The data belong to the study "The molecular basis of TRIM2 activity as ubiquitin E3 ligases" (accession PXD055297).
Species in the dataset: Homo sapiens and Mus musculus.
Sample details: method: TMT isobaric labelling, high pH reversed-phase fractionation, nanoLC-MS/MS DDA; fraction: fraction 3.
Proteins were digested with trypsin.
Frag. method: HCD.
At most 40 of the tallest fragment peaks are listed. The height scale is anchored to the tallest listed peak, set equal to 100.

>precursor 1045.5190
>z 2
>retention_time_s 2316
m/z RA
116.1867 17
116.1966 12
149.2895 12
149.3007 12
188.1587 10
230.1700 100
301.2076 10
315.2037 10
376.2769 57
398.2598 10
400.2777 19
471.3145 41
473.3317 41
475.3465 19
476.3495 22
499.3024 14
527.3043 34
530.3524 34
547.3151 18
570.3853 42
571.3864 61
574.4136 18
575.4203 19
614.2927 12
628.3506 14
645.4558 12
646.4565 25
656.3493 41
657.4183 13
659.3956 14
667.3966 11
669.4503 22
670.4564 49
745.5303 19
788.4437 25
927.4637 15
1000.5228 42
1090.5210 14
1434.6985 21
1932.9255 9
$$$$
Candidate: [+229.1629]-PAEEPSSYPDEEGPK[+229.1629], probability 99%
PTMs: a TMT 6/10/11-plex tag on the N-terminus and a TMT 6/10/11-plex tag on K15; Chemical formula: C86[13C]8H142N18[15N]2O33; Error: -1.1 ppm; Intensity explained: 48%; Residues the ladder does not order: P1-A2, P5-S7, P9-D10
Annotation:
m/z 230.1700: tag ion
m/z 376.2769: y1
m/z 398.2598: b2
m/z 473.3317: y2
m/z 499.3024: a3
m/z 527.3043: b3
m/z 530.3524: y3
m/z 628.3506: a4
m/z 656.3493: b4
m/z 659.3956: y4
m/z 788.4437: y5
m/z 927.4637: b7
m/z 1000.5228: y7
m/z 1090.5210: b8
m/z 1434.6985: y11